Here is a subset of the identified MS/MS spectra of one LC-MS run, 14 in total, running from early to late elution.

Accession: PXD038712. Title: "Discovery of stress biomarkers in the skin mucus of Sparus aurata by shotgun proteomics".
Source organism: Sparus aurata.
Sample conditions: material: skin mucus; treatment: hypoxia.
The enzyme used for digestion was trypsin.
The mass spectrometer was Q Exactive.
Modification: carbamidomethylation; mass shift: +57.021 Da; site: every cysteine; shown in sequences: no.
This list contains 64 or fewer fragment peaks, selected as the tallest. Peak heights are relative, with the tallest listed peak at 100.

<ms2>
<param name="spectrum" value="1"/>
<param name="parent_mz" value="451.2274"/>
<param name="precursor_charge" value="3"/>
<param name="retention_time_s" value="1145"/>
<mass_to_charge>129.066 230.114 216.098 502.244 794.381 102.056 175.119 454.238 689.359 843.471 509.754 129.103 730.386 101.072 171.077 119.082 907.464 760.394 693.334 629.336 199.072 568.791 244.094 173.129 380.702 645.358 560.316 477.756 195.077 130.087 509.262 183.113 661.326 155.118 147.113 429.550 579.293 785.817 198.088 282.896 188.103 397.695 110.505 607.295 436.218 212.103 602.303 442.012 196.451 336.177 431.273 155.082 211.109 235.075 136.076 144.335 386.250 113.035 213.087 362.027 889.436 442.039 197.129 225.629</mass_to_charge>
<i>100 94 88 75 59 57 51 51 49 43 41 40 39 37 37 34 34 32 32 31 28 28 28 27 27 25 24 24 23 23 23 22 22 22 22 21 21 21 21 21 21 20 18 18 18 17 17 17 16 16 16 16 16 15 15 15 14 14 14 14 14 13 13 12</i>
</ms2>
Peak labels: 175.119 = y1 +R, 225.629 = y3^2 +M[+15.9949]K, 579.293 = y4 +E, 693.334 = y5 +N, 794.381 = y6 +T, 397.695 = y6^2, 907.464 = y7 +L, 454.238 = y7^2, 568.791 = y9^2 +TQ, 216.098 = b2 +TN, 386.250 = y3-CH4SO, 629.336 = y5-CH4SO, 730.386 = y6-CH4SO, 843.471 = y7-CH4SO, 509.262 = y8-H2O^2, 509.754 = y8-NH3^2, 198.088 = b2-H2O, 199.072 = b2-NH3, 188.103 = a2, 101.072 = imm Q, 102.056 = imm E
Peptide matches: {"TNTQLTNEM[+15.9949]KR": 0.99}
Modifications: oxidation on M9
Monoisotopic mass: 1350.6562 Da
Species: Sparus aurata
Observed mass: 1350.660 Da
Probably mixed in: M[+15.9949]SINEAEEQRK, 3+, precursor 450.88. Ions: 147.113 = y1, 235.075 = b2, 431.273 = y3, 560.316 = y4, 689.359 = y5, 760.394 = y6, 889.436 = y7

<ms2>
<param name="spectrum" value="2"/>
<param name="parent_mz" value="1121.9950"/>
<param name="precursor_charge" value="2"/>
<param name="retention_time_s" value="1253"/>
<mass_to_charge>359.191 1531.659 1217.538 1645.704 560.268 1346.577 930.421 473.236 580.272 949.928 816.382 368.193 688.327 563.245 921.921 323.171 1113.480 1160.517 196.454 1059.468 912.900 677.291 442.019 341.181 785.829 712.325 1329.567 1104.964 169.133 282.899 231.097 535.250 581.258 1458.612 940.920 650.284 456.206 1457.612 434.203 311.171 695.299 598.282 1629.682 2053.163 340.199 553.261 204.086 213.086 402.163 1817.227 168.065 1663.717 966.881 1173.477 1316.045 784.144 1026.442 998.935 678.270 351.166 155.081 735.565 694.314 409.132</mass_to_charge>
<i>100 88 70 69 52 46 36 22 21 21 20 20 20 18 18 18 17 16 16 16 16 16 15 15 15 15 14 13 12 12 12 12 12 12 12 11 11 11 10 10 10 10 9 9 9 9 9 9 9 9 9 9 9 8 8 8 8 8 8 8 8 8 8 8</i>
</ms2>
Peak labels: 359.191 = y3 +PDK, 473.236 = y4 +N, 560.268 = y5 +S, 688.327 = y6 +Q, 816.382 = y7 +Q, 930.421 = y8 +N, 1059.468 = y9 +E, 1160.517 = y10 +T, 1217.538 = y11 +G, 1346.577 = y12 +E, 1531.659 = y14 +GQ, 1645.704 = y15 +N, 949.928 = y18^2 +GPV, 231.097 = b2 +TE, 402.163 = b4 +NG, 598.282 = b6 +PV, 712.325 = b7 +N, 1026.442 = b10 +GQE, 341.181 = y3-H2O, 456.206 = y4-NH3, 1457.612 = y13-NH3, 912.900 = y17-NH3^2, 940.920 = y18-H2O^2, 213.086 = b2-H2O, 580.272 = b6-H2O, 581.258 = b6-NH3, 694.314 = b7-H2O, 695.299 = b7-NH3, 1113.480 = prec-NH3^2, 155.081 = internal-GP, 311.171 = internal-PVN, 368.193 = internal-NGPV, 1458.612 = y13-NH3 M+1
Peptide matches: {"TENGPVNGQEGTENQQSNPDK": 0.99}
Modifications: none
Monoisotopic mass: 2241.9734 Da
Species: Sparus aurata
Observed mass: 2241.975 Da

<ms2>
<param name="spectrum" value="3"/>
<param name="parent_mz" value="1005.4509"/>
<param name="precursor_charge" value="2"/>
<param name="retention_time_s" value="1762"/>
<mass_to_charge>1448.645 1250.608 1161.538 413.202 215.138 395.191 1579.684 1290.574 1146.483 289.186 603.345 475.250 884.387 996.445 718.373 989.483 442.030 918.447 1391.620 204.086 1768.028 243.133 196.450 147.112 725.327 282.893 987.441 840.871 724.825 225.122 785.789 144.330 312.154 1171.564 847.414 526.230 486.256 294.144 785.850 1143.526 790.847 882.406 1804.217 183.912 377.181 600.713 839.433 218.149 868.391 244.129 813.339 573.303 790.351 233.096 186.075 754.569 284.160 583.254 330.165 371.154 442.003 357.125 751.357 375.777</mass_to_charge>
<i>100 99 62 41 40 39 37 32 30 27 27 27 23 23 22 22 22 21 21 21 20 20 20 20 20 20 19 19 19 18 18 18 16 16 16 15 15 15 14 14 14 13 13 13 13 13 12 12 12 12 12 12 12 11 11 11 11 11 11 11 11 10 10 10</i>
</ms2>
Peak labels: 147.112 = y1 +K, 218.149 = y2 +A, 289.186 = y3 +A, 475.250 = y5 +GE, 603.345 = y6 +K, 718.373 = y7 +D, 847.414 = y8 +E, 918.447 = y9 +A, 989.483 = y10 +A, 1161.538 = y12 +GD, 1290.574 = y13 +E, 1391.620 = y14 +T, 1448.645 = y15 +G, 724.825 = y15^2, 1579.684 = y16 +M, 790.351 = y16^2, 840.871 = y17^2 +T, 884.387 = y18^2 +S, 243.133 = b2 +EL, 330.165 = b3 +S, 1143.526 = y12-H2O, 225.122 = b2-H2O, 312.154 = b3-H2O, 413.202 = b4-H2O, 215.138 = a2, 996.445 = prec-H2O^2, 233.096 = internal-TM, 244.129 = internal-DK, 725.327 = y15^2 M+1, 790.847 = y16^2 M+1
Peptide matches: {"ELSTMGTEGDAAEDKGEAAK": 0.99}
Modifications: none
Monoisotopic mass: 2008.8895 Da
Species: Sparus aurata
Observed mass: 2008.887 Da

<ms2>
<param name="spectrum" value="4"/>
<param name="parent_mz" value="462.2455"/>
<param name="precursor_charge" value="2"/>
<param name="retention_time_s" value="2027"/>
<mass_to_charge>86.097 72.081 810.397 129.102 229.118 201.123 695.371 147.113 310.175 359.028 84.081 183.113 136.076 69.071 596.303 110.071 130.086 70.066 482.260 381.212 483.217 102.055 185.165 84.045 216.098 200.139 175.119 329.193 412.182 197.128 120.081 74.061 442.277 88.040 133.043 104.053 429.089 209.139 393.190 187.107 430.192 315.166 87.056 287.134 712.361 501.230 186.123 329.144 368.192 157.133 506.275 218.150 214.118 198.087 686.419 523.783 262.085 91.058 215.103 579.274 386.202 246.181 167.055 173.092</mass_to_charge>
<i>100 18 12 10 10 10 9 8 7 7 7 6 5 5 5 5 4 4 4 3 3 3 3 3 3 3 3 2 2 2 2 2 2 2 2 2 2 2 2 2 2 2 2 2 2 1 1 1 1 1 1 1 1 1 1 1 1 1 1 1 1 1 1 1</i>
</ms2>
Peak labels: 147.113 = y1 +K, 310.175 = y2 +Y, 381.212 = y3 +A, 482.260 = y4 +T, 596.303 = y5 +N, 695.371 = y6 +V, 810.397 = y7 +D, 229.118 = b2 +ID, 129.102 = y1-H2O, 130.086 = y1-NH3, 579.274 = y5-NH3, 201.123 = a2, 173.092 = internal-TA, 186.123 = internal-VN-CO, 187.107 = internal-DV-CO, 198.087 = internal-NT-H2O, 214.118 = internal-VN, 215.103 = internal-DV, 216.098 = internal-NT, 287.134 = internal-NTA, 315.166 = internal-VNT, 329.144 = internal-DVN, 386.202 = internal-VNTA, 430.192 = internal-DVNT, 72.081 = imm V, 74.061 = imm T, 84.081 = imm K-NH3, 86.097 = imm L/I, 87.056 = imm N, 88.040 = imm D, 136.076 = imm Y
Peptide matches: {"IDVNTAYK": 0.99}
Modifications: none
Monoisotopic mass: 922.4760 Da
Species: Sparus aurata
Observed mass: 922.476 Da

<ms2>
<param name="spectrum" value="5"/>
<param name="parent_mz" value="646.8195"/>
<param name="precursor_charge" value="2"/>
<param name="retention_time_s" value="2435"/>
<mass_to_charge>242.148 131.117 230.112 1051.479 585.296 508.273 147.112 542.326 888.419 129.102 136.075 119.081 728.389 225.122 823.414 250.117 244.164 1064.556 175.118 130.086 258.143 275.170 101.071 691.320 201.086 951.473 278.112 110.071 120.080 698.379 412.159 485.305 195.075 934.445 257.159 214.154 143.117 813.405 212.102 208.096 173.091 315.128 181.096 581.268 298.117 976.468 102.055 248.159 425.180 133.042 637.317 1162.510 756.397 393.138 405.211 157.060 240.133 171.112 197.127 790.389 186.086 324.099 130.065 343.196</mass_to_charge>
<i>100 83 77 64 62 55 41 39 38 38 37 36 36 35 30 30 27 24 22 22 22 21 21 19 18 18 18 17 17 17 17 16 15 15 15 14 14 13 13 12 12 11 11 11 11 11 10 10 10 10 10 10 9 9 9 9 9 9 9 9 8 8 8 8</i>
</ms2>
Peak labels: 147.112 = y1 +K, 275.170 = y2 +Q, 485.305 = y4 +PI, 542.326 = y5 +G, 728.389 = y7 +GE, 888.419 = y8 +C, 1051.479 = y9 +Y, 242.148 = b2 +LQ, 405.211 = b3 +Y, 129.102 = y1-H2O, 130.086 = y1-NH3, 257.159 = y2-H2O, 258.143 = y2-NH3, 1162.510 = y10-NH3, 581.268 = y10-H2O^2, 225.122 = b2-NH3, 214.154 = a2, 101.071 = imm Q, 102.055 = imm E, 133.042 = imm C(cam), 136.075 = imm Y
Peptide matches: {"LQYCGEGPIQK": 0.99}
Modifications: only the fixed ones
Monoisotopic mass: 1291.6231 Da
Species: Sparus aurata
Observed mass: 1291.624 Da

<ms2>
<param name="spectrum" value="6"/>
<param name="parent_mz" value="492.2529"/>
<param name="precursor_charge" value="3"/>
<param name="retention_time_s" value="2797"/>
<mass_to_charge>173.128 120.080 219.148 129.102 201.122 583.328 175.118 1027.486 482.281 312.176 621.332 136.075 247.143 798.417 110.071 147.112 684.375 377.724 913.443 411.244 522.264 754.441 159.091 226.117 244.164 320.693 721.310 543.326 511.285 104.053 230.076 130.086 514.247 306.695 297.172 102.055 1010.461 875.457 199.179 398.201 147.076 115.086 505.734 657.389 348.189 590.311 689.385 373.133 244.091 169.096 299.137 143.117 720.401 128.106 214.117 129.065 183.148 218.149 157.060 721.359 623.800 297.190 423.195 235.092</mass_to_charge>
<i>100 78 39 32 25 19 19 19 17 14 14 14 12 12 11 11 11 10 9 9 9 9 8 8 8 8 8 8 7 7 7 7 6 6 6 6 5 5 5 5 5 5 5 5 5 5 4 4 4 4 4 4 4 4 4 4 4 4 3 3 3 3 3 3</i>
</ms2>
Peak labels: 175.118 = y1 +R, 312.176 = y2 +H, 411.244 = y3 +V, 482.281 = y4 +A, 583.328 = y5 +T, 684.375 = y6 +T, 798.417 = y7 +N, 913.443 = y8 +D, 1027.486 = y9 +N, 514.247 = y9^2, 201.122 = b2 +SL, 348.189 = b3 +F, 1010.461 = y9-NH3, 505.734 = y9-NH3^2, 173.128 = a2, 214.117 = internal-VN, 219.148 = internal-FV-CO, 230.076 = internal-ND, 247.143 = internal-FV, 110.071 = imm H, 120.080 = imm F
Peptide matches: {"SLFVNDNTTAVHR at M+1": 0.90}
Modifications: none
Monoisotopic mass: 1472.7372 Da
Observed mass: 1473.737 Da (M+1 peak)
Probably mixed in: GVEHVVVPGDKLPK, 3+, precursor 491.95. Ions: 147.112 = y1, 244.164 = y2, 423.195 = b4, 522.264 = b5, 621.332 = b6, 657.389 = y6, 720.401 = b7, 754.441 = y7

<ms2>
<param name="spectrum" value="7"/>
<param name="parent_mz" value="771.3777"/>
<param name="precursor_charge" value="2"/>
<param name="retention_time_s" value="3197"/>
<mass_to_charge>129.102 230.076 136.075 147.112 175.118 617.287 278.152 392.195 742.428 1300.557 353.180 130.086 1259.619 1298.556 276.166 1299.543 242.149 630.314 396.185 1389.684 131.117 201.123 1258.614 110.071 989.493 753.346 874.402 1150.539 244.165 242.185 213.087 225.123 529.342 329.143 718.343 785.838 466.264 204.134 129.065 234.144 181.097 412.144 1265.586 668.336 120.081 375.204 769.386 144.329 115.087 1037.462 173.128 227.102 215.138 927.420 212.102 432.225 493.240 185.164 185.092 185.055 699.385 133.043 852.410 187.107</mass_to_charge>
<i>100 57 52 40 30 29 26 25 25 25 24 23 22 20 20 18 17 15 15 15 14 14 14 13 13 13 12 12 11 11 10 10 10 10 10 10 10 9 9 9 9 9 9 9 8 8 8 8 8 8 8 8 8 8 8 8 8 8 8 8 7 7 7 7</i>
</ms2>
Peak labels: 147.112 = y1 +K, 278.152 = y2 +M, 392.195 = y3 +N, 668.336 = y5 +YL, 769.386 = y6 +T, 1300.557 = y11, 242.185 = b2 +KL, 874.402 = b8, 1037.462 = b9 +Y, 1150.539 = b10 +L, 129.102 = y1-H2O, 130.086 = y1-NH3, 133.043 = imm C(cam), 136.075 = imm Y
Peptide matches: {"KLGQDCATYLNMK": 0.99}
Modifications: only the fixed ones
Monoisotopic mass: 1540.7378 Da
Species: Sparus aurata
Observed mass: 1540.741 Da

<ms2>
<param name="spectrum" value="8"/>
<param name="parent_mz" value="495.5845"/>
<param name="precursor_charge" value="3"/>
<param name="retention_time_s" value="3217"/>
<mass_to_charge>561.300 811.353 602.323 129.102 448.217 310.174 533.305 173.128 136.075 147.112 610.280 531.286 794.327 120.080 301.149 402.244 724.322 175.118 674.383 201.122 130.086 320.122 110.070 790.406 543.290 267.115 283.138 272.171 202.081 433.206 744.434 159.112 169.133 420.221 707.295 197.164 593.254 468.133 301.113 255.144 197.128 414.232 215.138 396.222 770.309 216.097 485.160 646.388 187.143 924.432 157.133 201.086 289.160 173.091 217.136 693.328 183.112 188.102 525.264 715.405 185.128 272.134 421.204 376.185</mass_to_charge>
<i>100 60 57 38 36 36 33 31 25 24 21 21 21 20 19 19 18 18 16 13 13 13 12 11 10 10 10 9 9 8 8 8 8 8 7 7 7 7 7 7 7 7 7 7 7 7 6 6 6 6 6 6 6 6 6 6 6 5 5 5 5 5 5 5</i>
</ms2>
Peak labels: 147.112 = y1 +K, 310.174 = y2 +Y, 610.280 = y5 +NGE, 724.322 = y6 +N, 811.353 = y7 +S, 924.432 = y8 +I, 301.149 = b3 +KGD, 448.217 = b4 +F, 561.300 = b5 +L, 674.383 = b6 +I, 129.102 = y1-H2O, 130.086 = y1-NH3, 421.204 = y3-H2O, 593.254 = y5-NH3, 707.295 = y6-NH3, 794.327 = y7-NH3, 283.138 = b3-H2O, 216.097 = b4-NH3^2, 543.290 = b5-H2O, 420.221 = a4, 533.305 = a5, 646.388 = a6, 173.128 = internal-IS-CO, 183.112 = internal-IS-H2O, 201.122 = internal-IS, 202.081 = internal-SN, 301.113 = internal-NGE, 320.122 = internal-GDF, 376.185 = internal-DFL, 433.206 = internal-GDFL, 120.080 = imm F, 136.075 = imm Y
Peptide matches: {"KGDFLISNNGEYK": 0.99}
Modifications: none
Monoisotopic mass: 1483.7307 Da
Species: Sparus aurata
Observed mass: 1483.732 Da

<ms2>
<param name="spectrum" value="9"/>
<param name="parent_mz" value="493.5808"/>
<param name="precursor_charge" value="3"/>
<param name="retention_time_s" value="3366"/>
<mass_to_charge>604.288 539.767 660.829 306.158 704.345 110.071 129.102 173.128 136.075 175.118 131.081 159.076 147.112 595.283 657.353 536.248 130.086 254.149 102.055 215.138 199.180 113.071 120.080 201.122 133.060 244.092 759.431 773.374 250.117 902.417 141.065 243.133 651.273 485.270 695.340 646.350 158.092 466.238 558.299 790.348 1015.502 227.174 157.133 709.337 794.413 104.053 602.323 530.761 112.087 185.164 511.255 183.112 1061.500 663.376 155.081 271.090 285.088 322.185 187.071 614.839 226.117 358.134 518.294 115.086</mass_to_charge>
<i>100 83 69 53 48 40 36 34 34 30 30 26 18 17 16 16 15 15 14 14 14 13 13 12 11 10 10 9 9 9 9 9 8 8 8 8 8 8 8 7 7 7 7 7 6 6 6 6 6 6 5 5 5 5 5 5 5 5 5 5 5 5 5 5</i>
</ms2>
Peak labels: 175.118 = y1 +R, 306.158 = y2 +M, 536.248 = y4 +TE, 651.273 = y5 +D, 511.255 = y8^2 +TLR, 539.767 = y9^2 +G, 604.288 = y10^2 +E, 660.829 = y11^2 +L, 704.345 = y12^2 +S, 159.076 = b2 +AS, 158.092 = y1-NH3, 790.348 = y6-NH3, 1061.500 = y9-NH3, 530.761 = y9-H2O^2, 595.283 = y10-H2O^2, 695.340 = y12-H2O^2, 141.065 = b2-H2O, 254.149 = b3-H2O, 131.081 = a2, 173.128 = internal-SL-CO, 183.112 = internal-SL-H2O, 187.071 = internal-EG, 201.122 = internal-SL, 215.138 = internal-TL, 243.133 = internal-LE, 102.055 = imm E, 104.053 = imm M, 112.087 = imm R-NH3
Peptide matches: {"ASLEGTLRDTEMR": 0.99}
Modifications: none
Monoisotopic mass: 1477.7195 Da
Species: Sparus aurata
Observed mass: 1477.721 Da

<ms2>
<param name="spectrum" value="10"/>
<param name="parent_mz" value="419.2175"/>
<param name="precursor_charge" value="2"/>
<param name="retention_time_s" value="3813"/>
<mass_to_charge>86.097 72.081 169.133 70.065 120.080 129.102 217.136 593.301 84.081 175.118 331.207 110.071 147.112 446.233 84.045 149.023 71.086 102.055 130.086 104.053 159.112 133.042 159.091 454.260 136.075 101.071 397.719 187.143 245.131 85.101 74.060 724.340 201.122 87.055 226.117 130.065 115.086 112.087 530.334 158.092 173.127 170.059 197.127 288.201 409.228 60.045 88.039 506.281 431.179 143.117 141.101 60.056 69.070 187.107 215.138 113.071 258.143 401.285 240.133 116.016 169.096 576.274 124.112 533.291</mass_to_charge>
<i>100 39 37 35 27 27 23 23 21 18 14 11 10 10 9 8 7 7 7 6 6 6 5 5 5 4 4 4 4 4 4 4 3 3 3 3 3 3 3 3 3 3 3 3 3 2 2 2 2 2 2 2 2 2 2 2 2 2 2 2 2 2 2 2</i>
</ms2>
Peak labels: 175.118 = y1 +R, 331.207 = y3 +GV, 446.233 = y4 +D, 593.301 = y5 +F, 724.340 = y6 +M, 245.131 = b2 +LM, 158.092 = y1-NH3, 576.274 = y5-NH3, 217.136 = a2, 72.081 = imm V, 86.097 = imm L/I, 88.039 = imm D, 104.053 = imm M, 112.087 = imm R-NH3, 120.080 = imm F
Peptide matches: {"LMFDGVR": 0.99}
Modifications: none
Monoisotopic mass: 836.4215 Da
Species: Sparus aurata
Observed mass: 836.420 Da

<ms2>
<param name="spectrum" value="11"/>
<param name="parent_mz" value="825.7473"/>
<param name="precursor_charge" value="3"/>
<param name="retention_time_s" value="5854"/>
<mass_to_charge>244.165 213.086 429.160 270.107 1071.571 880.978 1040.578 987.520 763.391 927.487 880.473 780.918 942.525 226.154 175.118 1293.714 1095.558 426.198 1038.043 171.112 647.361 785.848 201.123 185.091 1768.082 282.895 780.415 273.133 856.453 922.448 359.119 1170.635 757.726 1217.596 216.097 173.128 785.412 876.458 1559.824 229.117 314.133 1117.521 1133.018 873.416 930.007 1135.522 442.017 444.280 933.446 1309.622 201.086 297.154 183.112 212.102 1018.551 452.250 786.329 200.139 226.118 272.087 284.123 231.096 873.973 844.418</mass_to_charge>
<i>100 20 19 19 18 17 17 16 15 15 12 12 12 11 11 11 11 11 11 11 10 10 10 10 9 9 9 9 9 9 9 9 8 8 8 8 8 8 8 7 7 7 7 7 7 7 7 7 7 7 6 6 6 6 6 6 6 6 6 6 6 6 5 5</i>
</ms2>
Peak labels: 244.165 = y2 +PK, 444.280 = y4 +TV, 942.525 = y9, 1071.571 = y10 +E, 1170.635 = y11 +V, 1559.824 = y15, 780.415 = y15^2, 880.473 = y17^2 +SL, 930.007 = y18^2 +V, 987.520 = y19^2 +D, 1038.043 = y20^2 +T, 1095.558 = y21^2 +D, 226.154 = y2-H2O, 270.107 = internal-GPD, 314.133 = internal-PDT, 429.160 = internal-PDTD, 780.918 = y15^2 M+1, 880.978 = y17^2 M+1
Peptide matches: {"MGPDTDVSLSSSKVEGDLNVTVPK": 0.90}
Modifications: none
Monoisotopic mass: 2474.2210 Da
Species: Sparus aurata
Observed mass: 2474.220 Da

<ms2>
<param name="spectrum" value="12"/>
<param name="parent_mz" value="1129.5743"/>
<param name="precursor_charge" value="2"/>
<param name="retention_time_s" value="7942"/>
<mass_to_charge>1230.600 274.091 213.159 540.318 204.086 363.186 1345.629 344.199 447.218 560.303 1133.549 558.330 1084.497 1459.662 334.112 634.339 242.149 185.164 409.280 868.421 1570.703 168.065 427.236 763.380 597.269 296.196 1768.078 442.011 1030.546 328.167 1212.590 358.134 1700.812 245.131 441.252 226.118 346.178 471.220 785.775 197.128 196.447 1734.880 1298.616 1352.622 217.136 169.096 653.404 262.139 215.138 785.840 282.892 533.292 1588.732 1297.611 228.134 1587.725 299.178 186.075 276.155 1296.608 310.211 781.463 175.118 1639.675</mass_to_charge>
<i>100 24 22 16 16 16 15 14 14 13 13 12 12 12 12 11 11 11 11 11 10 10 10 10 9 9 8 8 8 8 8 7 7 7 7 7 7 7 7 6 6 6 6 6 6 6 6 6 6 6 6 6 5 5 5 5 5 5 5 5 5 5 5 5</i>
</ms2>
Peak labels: 262.139 = y2 +DK, 363.186 = y3 +T, 533.292 = y5 +GI, 634.339 = y6 +T, 763.380 = y7 +E, 1133.549 = y10 +PCL, 1230.600 = y11 +P, 1345.629 = y12 +D, 1459.662 = y13 +N, 1587.725 = y14 +Q, 1700.812 = y15 +L, 213.159 = b2 +VL, 344.199 = b3 +M, 558.330 = b5 +LT, 1212.590 = y11-H2O, 1570.703 = y14-NH3, 540.318 = b5-H2O, 653.404 = b6-H2O, 781.463 = b7-H2O, 185.164 = a2, 197.128 = internal-LT-H2O, 215.138 = internal-LT, 217.136 = internal-LM-CO, 242.149 = internal-LQ, 245.131 = internal-LM, 328.167 = internal-MLT-H2O, 346.178 = internal-MLT, 358.134 = internal-QND, 471.220 = internal-LQND, 597.269 = internal-PPCLE, 1588.732 = y14 M+1
Peptide matches: {"VLMLTLQNDPPCLETGITDK": 0.99}
Modifications: only the fixed ones
Monoisotopic mass: 2257.1334 Da
Species: Sparus aurata
Observed mass: 2257.134 Da

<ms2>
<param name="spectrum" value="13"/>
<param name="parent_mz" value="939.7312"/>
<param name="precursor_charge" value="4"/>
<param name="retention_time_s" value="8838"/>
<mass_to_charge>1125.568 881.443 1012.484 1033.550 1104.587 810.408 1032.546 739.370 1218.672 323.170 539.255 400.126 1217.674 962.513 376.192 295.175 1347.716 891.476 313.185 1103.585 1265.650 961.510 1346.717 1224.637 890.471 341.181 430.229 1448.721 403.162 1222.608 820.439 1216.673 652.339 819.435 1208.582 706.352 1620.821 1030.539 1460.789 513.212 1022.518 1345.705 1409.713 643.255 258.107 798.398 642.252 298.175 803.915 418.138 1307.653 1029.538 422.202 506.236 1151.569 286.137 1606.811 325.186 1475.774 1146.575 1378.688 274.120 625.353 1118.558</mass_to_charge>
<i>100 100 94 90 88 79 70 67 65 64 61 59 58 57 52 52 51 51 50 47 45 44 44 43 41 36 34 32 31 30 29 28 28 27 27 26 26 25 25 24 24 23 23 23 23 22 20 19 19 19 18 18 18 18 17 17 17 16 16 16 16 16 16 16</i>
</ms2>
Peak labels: 376.192 = y4, 539.255 = y5 +Y, 652.339 = y6 +L, 739.370 = y7 +S, 810.408 = y8 +A, 881.443 = y9 +A, 1012.484 = y10 +M, 1125.568 = y11 +L, 1224.637 = y12 +V, 1409.713 = y14 +GQ, 341.181 = b4, 323.170 = b4-H2O, 1307.653 = b26-NH3^2, 313.185 = a4, 274.120 = internal-MAA, 286.137 = internal-IGD, 625.353 = internal-PSDLVL
Peptide matches: {"GPSVPSDLVLIGDHAFPLAMNSQGQVLMAASLYGSGR": 0.90}
Modifications: none
Monoisotopic mass: 3754.8811 Da
Species: Sparus aurata
Observed mass: 3754.896 Da

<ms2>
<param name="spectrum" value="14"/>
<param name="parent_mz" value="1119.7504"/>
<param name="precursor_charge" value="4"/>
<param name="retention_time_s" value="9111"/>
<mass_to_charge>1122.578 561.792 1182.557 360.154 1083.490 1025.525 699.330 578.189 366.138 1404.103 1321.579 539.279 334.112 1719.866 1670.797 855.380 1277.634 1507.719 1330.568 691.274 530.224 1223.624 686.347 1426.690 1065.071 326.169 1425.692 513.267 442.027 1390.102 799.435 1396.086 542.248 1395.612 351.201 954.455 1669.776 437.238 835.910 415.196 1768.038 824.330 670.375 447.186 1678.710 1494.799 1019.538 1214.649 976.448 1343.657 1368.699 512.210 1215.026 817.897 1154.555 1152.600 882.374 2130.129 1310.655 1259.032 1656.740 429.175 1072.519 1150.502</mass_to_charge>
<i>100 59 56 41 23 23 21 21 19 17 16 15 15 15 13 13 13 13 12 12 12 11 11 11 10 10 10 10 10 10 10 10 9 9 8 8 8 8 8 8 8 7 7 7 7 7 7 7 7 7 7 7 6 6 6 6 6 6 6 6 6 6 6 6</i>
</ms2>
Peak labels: 539.279 = y5, 686.347 = y6 +F, 799.435 = y7 +I, 1025.525 = y9 +PE, 513.267 = y9^2, 1122.578 = y10 +P, 561.792 = y10^2, 1223.624 = y11 +T, 1310.655 = y12 +S, 1425.692 = y13 +D, 1150.502 = b20^2, 1215.026 = b21^2 +E, 1330.568 = b24^2 +SSG, 1404.103 = b25^2 +F, 326.169 = internal-DPL, 360.154 = internal-PFD, 437.238 = internal-PPEI, 447.186 = internal-PFDS, 1426.690 = y13 M+1
Peptide matches: {"LNGSDDDPLHKEPQFWASMMESSGFPFDSTPPEIFSFTGK": 0.90}
Modifications: none
Monoisotopic mass: 4475.0039 Da
Species: Sparus aurata
Observed mass: 4474.972 Da